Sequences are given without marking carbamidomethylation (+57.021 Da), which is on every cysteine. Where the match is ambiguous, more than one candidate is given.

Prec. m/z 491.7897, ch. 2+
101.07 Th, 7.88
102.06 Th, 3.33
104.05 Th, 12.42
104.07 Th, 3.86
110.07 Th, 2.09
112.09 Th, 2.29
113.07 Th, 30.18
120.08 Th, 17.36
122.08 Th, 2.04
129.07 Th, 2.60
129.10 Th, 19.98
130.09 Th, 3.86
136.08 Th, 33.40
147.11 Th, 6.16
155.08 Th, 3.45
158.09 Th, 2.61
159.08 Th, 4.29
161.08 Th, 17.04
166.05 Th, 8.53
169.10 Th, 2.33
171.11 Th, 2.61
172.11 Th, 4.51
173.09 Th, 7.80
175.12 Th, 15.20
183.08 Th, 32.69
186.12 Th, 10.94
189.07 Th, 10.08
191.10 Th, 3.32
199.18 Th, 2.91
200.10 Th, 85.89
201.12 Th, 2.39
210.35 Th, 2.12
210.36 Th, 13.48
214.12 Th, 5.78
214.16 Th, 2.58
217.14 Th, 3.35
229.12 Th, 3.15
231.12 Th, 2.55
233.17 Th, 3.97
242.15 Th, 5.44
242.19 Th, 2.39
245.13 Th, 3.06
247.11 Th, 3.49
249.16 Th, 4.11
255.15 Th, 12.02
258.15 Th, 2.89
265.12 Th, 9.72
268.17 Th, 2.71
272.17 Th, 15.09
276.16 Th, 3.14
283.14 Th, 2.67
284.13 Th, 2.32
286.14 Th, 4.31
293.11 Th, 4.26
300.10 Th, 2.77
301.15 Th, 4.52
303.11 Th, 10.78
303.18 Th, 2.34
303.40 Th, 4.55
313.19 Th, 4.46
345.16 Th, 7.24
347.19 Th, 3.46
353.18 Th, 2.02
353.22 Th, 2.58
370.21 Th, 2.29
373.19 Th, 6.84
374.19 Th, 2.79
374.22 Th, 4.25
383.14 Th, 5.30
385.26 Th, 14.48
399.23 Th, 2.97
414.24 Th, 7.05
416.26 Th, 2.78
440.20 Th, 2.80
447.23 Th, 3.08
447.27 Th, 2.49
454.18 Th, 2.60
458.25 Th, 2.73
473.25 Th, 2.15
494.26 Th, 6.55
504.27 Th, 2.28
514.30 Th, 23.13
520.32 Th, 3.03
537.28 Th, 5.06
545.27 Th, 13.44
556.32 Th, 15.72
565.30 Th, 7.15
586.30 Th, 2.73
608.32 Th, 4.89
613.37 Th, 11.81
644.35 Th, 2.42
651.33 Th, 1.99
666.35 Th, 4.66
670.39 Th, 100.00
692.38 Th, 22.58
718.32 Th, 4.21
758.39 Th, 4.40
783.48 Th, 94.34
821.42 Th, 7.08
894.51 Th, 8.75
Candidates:
1. AQIGVEIPR: confident
Chemical formula: C43H75N13O13 | Precursor mass error: +4.2 ppm | Backbone bonds with an ion: 7 of 8 | Neutral mass: 981.565 Da | Specificity: one end was not made by the enzyme
Fragment assignments:
101.07  Imm-Q
102.06  Imm-E
112.09  Imm-R-NH3
158.09  y1-NH3
171.11  IG internal
172.11  a2
175.12  y1
183.08  b2-NH3
200.10  b2
201.12  VE-CO internal
214.16  QI-CO internal
229.12  VE internal
242.15  QI internal
255.15  y2-NH3
272.17  y2
286.14  GVE internal
313.19  b3
353.18  b4-NH3
370.21  b4
385.26  y3
399.23  IGVE internal
447.27  y8-H2O++
514.30  y4
613.37  y5
670.39  y6
783.48  y7
894.51  y8-NH3

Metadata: The sample originates from Drosophila melanogaster. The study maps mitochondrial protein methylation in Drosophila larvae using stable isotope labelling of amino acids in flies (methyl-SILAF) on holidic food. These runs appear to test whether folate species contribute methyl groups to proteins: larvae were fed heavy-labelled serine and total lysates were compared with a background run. Digestion of the proteins employed trypsin. The technique used to fragment the peptides was HCD.